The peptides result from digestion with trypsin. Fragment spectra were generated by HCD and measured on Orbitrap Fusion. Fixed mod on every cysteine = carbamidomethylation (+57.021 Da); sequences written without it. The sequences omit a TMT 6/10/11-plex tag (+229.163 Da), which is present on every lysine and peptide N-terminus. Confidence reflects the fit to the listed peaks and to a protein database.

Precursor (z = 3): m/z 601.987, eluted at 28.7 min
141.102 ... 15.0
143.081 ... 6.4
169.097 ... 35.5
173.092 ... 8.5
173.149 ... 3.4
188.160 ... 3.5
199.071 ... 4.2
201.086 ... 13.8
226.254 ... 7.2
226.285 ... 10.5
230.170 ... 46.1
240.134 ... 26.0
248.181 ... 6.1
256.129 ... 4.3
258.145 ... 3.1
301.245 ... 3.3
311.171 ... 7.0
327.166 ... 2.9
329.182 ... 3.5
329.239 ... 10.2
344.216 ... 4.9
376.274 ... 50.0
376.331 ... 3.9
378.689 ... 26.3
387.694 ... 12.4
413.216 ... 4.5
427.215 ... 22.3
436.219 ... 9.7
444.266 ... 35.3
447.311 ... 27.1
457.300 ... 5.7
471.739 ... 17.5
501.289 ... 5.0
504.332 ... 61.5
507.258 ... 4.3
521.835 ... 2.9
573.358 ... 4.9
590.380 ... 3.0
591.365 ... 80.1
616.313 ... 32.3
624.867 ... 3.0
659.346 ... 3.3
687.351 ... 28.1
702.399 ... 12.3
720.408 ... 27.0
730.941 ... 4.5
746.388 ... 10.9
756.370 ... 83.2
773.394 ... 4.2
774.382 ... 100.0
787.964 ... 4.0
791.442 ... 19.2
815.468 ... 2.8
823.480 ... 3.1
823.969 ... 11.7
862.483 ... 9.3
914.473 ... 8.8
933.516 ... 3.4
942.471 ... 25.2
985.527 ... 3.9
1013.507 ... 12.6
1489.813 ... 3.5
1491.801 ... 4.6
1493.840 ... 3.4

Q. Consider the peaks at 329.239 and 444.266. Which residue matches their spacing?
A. That is a gap of 115.027, so it matches asparagine (N) with deamidation (residue mass 115.027).

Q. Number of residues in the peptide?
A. Its length is 15 residues.

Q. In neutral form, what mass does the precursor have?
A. The neutral mass is 1802.939 Da, from (m/z − 1.00728) × 3.

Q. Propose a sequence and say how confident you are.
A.
* VN[Deamidated]GDASPAAAESGAK 99%

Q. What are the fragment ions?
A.
mz,ion
376.274,y1
447.311,y2
504.332,y3
591.365,y4
720.408,y5
791.442,y6
862.483,y7
933.516,y8
329.239,b1
444.266,b2
501.289,b3
616.313,b4
687.351,b5
774.382,b6
942.471,b8
1013.507,b9
573.358,y4-18
702.399,y5-18
756.370,b6-18
301.245,a1
746.388,a6
914.473,a8
141.102,internal-PA-28
143.081,internal-AA
169.097,internal-PA
173.092,internal-AE-28
201.086,internal-AE
240.134,internal-PAA
256.129,internal-ASP
311.171,internal-PAAA
327.166,internal-ASPA
230.170,cleaved tag

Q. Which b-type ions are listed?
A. b1, b2, b3, b4, b5, b6, b8 and b9.

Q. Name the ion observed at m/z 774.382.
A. Peak m/z 774.382 -> b6: the first 6 residues (VNGDAS), charge 1+.

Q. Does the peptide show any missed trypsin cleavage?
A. Missed cleavages: none.

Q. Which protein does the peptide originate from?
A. Myristoylated alanine-rich C-kinase substrate (MARCKS, P29966), residues 41 to 55.